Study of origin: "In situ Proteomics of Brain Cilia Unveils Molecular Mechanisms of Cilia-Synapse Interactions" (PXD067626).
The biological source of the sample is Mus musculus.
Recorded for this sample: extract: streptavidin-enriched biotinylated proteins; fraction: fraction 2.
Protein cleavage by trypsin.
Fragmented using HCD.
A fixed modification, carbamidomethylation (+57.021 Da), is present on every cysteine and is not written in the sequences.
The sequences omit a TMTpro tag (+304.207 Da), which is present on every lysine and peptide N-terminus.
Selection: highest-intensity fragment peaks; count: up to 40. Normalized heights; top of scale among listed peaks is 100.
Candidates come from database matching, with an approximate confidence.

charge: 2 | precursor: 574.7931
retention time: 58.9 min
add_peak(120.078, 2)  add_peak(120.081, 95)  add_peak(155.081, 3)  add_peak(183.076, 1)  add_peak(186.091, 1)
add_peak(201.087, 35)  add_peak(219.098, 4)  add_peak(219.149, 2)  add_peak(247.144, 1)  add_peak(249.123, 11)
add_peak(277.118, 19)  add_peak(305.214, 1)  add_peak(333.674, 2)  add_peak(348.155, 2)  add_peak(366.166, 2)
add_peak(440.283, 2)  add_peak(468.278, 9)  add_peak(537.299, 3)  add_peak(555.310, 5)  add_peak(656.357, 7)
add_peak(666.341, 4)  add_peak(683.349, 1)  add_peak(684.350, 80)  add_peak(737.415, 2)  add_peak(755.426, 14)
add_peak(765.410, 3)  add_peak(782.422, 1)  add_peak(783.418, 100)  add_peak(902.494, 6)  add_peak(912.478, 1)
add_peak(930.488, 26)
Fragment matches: 783.418 [b4] | 120.081 [immonium F] | 684.350 [b3] | 201.087 [y2-H2O] | 930.488 [b5] | 277.118 [internal FE] | 755.426 [a4] | 249.123 [internal FE-CO] | 468.278 [b1] | 656.357 [a3] | 902.494 [a5] | 555.310 [b2] | 666.341 [b3-H2O] | 219.098 [y2] | 765.410 [b4-H2O] | 537.299 [b2-H2O] | 219.149 [internal VF-CO] | 366.166 [y3] | 348.155 [y3-H2O] | 440.283 [a1] | 247.144 [internal VF] | 305.214 [intact tag] | 912.478 [b5-H2O]
Match: YSEVFEA
ID confidence: 0.98
Modified residues: only the fixed ones; Molecular formula: C47[13C]7H78N8[15N]2O17; Theoretical neutral mass: 1147.5722 Da; Error: -0.5 ppm; Precursor neutral mass: 1147.572 Da; Cleavage: one end was not made by the enzyme